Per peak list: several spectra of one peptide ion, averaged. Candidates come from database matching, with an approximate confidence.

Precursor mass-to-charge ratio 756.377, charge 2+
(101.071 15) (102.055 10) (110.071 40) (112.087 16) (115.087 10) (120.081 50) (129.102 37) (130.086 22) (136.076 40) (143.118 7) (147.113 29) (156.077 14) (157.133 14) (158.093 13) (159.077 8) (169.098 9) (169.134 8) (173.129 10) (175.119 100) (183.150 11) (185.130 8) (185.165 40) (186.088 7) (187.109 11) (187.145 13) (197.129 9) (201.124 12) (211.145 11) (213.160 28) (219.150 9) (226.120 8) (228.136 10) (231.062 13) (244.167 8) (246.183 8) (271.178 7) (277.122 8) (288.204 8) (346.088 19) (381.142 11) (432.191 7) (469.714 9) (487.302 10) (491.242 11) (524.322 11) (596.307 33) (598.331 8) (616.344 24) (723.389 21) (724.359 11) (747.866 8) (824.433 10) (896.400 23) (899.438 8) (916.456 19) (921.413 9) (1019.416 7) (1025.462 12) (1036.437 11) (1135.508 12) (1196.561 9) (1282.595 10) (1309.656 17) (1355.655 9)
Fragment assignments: y1 = 175.119; imm(F) = 120.081; a2 = 185.165; b5 = 596.307; b2 = 213.160; y5 = 616.344; b8 = 896.400; y8 = 916.456; imm(R-NH3) = 112.087; imm(Q) = 101.071; int AI-CO = 157.133; y1-NH3 = 158.093; b9 = 1025.462; b10-H2O = 1135.508; y9-NH3 = 1036.437; b6 = 724.359; imm(E) = 102.055; y11-NH3 = 1282.595; y4 = 487.302; precursor-NH3++ = 747.866; int AI = 185.130; y8-NH3 = 899.438; y2 = 288.204; y5-H2O = 598.331; y2-NH3 = 271.178; int QG = 186.088
Best match: VLFVDQGDEQAIR with a sodium ion in place of a proton (+21.982 Da); the site is not settled
ID confidence: moderate, 70%
Next best: VLFVDQGDEQALR with a sodium ion in place of a proton (+21.982 Da); the site is not settled (very weak, 30%)

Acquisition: Species of origin: Escherichia coli. Precursors were fragmented using HCD.